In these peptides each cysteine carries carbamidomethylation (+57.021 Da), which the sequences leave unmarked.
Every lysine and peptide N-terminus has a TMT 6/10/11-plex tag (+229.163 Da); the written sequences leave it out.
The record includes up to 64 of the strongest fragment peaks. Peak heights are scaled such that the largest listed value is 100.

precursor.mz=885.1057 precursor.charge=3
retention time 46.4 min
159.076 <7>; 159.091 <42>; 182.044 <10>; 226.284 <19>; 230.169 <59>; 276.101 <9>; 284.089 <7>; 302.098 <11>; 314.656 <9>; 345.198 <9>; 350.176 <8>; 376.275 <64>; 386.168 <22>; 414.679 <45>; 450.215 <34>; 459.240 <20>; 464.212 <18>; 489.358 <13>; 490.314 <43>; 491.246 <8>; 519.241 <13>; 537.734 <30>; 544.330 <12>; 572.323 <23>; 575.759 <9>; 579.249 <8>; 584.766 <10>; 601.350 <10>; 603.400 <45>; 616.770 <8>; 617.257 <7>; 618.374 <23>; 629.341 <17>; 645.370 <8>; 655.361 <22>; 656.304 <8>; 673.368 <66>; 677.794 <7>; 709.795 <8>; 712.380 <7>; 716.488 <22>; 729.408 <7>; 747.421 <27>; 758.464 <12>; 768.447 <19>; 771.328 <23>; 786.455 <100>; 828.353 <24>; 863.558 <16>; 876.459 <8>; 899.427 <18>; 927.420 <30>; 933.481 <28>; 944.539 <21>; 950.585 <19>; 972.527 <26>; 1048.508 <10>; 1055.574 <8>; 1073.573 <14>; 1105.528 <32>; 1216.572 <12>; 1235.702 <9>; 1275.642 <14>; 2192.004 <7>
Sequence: CEHDGVM[Oxidation]TGAN[Deamidated]GEVSFINIK
P(correct): 90%
Competing matches: none
Modified residues: oxidation on M7 and deamidation on N11 | Elemental formula: C107[13C]8H183N27[15N]2O38S2 | Calculated mass: 2652.2929 Da | Error: +0.9 ppm | Share of listed intensity explained: 44% | Cleavages seen: 14 of 19 | Taxon: Homo sapiens | Precursor neutral mass: 2652.295 Da | Order taken from the database: C1-E2, T8-G9, A10-N11, G12-V14
Fragment assignments: whole tag at 230.169; N[Deamidated]GE-H2O internal at 284.089; N[Deamidated]GE internal at 302.098; y1 at 376.275; b4++ at 386.168; b5++ at 414.679; b6++ at 464.212; y2 at 489.358; a2 at 491.246; b2 at 519.241; b7++ at 537.734; b8-H2O++ at 579.249; y3 at 603.400; b9++ at 616.770; y9++ at 618.374; b3 at 656.304; b11++ at 709.795; y4 at 716.488; b4 at 771.328; b5 at 828.353; y5 at 863.558; a6 at 899.427; b6 at 927.420; y16-NH3++ at 933.481; y6 at 950.585; y9 at 1235.702

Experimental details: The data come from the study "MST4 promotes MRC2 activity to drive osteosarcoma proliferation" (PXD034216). Organism of origin: Homo sapiens. Proteins were subjected to digestion with trypsin. Instrument used: Orbitrap Fusion. Fragmentation used: HCD.